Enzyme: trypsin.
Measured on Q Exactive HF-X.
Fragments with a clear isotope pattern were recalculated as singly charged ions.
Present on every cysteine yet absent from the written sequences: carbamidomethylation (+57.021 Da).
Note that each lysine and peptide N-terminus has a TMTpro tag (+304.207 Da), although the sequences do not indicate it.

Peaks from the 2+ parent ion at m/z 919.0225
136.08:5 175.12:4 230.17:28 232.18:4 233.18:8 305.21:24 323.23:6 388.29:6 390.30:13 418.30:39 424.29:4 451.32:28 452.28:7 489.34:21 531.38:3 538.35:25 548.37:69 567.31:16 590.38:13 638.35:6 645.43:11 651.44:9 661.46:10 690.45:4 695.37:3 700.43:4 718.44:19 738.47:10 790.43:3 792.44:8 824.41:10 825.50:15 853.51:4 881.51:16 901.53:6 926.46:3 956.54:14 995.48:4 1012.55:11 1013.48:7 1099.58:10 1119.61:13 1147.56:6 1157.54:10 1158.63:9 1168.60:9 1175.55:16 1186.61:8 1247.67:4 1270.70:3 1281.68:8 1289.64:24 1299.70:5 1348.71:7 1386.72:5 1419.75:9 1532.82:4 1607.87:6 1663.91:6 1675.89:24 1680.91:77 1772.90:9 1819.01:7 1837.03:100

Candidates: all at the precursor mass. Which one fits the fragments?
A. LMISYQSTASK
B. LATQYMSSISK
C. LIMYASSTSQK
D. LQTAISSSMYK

B, that is, LATQYMSSISK.

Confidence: 99%
Explained peaks:
  136.08 imm. Y
  305.21 whole tag
  390.30 a1
  418.30 b1
  451.32 y1
  489.34 b2
  538.35 y2
  590.38 b3
  651.44 y3
  690.45 a4
  700.43 b4-H2O
  718.44 b4
  738.47 y4
  825.50 y5
  853.51 a5
  881.51 b5
  956.54 y6
  1012.55 b6
  1099.58 b7
  1119.61 y7
  1168.60 b8-H2O
  1186.61 b8
  1247.67 y8
  1281.68 b9-H2O
  1299.70 b9
  1348.71 y9
  1386.72 b10
  1419.75 y10
  1837.03 prec